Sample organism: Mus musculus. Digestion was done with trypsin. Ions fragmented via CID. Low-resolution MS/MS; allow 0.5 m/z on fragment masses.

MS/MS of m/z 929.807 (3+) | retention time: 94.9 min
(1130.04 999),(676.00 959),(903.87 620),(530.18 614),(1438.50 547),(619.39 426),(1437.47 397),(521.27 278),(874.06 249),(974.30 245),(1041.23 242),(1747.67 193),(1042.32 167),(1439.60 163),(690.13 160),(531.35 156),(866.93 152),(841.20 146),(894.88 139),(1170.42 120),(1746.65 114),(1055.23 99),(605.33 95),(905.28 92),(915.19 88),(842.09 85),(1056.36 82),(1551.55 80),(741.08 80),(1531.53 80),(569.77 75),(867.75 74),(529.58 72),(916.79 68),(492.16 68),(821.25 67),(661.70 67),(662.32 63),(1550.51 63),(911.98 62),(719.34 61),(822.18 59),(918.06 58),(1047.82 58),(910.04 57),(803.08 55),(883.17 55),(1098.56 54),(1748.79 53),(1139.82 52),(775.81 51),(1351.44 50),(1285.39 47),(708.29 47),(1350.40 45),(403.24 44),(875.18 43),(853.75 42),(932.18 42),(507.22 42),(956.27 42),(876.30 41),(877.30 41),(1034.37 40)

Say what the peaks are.
492.16	y4
841.20	y7 +FTT
956.27	y8 +D
1055.23	y9 +V
1437.47	y12 +PWV
719.34	y12(2+)
1550.51	y13 +L
775.81	y13(2+)
1746.65	y15 +PV
874.06	y15(2+)
1130.04	y19(2+)
530.18	b3 +[TMT6plex]-QGD
741.08	b5 +PN
1041.23	b7 +YH
521.27	b7(2+)
569.77	b8(2+) +P
619.39	b9(2+) +V
1350.40	b10 +L
676.00	b10(2+)
866.93	b13(2+) +PWV
916.79	b14(2+) +V
974.30	b15(2+) +D
1047.82	b16(2+) +F
661.70	y11-H2O(2+)
531.35	b3 isotope
842.09	y7 isotope
1042.32	b7 isotope
1056.36	y9 isotope

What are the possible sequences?
[TMT6plex]-QGDPNYHPVLPWVVDFTTPYGR (0.99)